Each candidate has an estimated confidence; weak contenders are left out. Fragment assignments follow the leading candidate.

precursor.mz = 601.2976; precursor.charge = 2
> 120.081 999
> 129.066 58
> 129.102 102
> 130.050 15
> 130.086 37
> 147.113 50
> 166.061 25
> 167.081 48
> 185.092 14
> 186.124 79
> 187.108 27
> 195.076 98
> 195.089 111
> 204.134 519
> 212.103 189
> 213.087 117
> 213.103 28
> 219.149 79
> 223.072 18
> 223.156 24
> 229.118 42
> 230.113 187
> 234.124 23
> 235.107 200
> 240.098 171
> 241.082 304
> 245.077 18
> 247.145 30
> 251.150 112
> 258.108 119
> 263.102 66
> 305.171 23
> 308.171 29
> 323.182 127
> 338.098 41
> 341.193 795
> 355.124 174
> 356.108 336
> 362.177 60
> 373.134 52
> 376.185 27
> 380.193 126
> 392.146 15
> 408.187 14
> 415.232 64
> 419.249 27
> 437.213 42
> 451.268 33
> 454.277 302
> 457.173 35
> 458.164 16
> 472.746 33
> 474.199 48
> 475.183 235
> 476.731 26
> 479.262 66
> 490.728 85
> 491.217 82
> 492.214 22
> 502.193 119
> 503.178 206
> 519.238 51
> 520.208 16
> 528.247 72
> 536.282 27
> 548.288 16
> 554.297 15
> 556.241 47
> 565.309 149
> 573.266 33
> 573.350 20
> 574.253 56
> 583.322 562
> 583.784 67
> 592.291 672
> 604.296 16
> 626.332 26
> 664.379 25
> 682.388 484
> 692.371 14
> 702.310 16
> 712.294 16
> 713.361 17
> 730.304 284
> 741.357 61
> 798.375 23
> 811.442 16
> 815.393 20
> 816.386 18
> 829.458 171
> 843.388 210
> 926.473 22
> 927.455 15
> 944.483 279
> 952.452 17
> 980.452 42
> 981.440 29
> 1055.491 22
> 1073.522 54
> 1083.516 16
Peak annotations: imm F at 120.081, y1-H2O at 129.102, y1-NH3 at 130.086, y1 at 147.113, y2-H2O at 186.124, y2-NH3 at 187.108, internal HG at 195.089, y2 at 204.134, internal FV-CO at 219.149, internal IH-CO at 223.156, internal VE at 229.118, a2 at 230.113, internal DF-CO at 235.107, b2-H2O at 240.098, b2-NH3 at 241.082, internal ED at 245.077, internal FV at 247.145, internal IH at 251.150, b2 at 258.108, internal DF at 263.102, internal IHG at 308.171, y3-H2O at 323.182, y3 at 341.193, b3-H2O at 355.124, b3-NH3 at 356.108, b3 at 373.134, internal FVE at 376.185, internal EIH at 380.193, internal EDF at 392.146, y7++ at 415.232, internal EIHG at 437.213, y4 at 454.277, y8++ at 472.746, internal VEIH at 479.262, b8-H2O++ at 490.728, b8-NH3++ at 491.217, b4-H2O at 502.193, b4-NH3 at 503.178, b9-H2O++ at 519.238, b4 at 520.208, b9++ at 528.247, y5-H2O at 565.309, y5 at 583.322, p-H2O++ at 592.291, y6-H2O at 664.379, y6 at 682.388, b6-H2O at 730.304, y7-H2O at 811.442, y7 at 829.458, b7-H2O at 843.388, y8-H2O at 926.473, y8-NH3 at 927.455, y8 at 944.483, b8-H2O at 980.452, b8-NH3 at 981.440, y9 at 1073.522
ID: QEDFVEIHGK
ID confidence: 0.99
Not ruled out: -
Theoretical neutral mass: 1200.5775 Da; Share of listed intensity explained: 84%; Protein match: Alpha-crystallin A chain (CRYAA, P02470); Measured neutral mass: 1200.581 Da; Order not fixed by the main ion series: none

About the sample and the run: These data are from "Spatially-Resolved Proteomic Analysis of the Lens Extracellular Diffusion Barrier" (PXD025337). Species sampled: Bos taurus. Recorded for this sample: material: lens cortex (laser capture microdissected). The proteins were cleaved with trypsin. Acquisition: HCD on Q Exactive Plus.